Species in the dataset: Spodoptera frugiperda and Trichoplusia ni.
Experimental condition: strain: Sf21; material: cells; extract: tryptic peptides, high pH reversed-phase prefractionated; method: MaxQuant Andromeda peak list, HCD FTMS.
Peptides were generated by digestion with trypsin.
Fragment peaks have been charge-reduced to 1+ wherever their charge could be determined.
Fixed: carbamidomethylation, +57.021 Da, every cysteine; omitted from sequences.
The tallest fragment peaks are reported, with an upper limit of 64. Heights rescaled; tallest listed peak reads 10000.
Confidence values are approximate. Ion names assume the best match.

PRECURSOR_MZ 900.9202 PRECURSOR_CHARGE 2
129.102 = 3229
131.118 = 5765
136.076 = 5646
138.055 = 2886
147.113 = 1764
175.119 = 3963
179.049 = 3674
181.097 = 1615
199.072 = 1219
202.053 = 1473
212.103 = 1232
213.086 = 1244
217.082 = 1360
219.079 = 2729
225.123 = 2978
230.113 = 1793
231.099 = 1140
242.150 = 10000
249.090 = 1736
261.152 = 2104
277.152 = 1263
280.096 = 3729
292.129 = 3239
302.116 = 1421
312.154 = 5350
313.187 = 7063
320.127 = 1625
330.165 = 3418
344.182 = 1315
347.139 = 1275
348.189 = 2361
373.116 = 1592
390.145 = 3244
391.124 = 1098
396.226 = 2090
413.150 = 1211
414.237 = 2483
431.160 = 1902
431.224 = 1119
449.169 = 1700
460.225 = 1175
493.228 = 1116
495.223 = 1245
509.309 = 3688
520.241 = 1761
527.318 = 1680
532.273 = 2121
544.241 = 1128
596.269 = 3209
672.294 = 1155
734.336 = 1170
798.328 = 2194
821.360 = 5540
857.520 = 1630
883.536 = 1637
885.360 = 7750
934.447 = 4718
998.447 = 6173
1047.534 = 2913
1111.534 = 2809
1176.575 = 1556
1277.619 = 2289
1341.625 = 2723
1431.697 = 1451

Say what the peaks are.
y1 +K at 147.113, y2 +N at 261.152, y3 +S at 348.189, y4 +M(ox) at 495.223, y5 +T at 596.269, y7 +SD at 798.328, y8 +S at 885.360, y9 +I at 998.447, y10 +I at 1111.534, y12 +TE at 1341.625, b2 +LQ at 242.150, b3 +A at 313.187, b4 +M(ox) at 460.225, y1-H2O at 129.102, y4-CH4SO at 431.224, y5-CH4SO at 532.273, y7-CH4SO at 734.336, y8-CH4SO at 821.360, y9-CH4SO at 934.447, y10-CH4SO at 1047.534, y11-CH4SO at 1176.575, y12-CH4SO at 1277.619, b2-NH3 at 225.123, b4-CH4SO at 396.226, b5-NH3 at 544.241, b6-H2O at 672.294, int AM(ox)T-H2O at 302.116, int AM(ox)T at 320.127, int TEI at 344.182, int QAM(ox) at 347.139, int AM(ox)TE at 449.169

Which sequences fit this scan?
LQAM(ox)TEIISSDTM(ox)SNK [99%]

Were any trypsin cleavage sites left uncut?
It has none.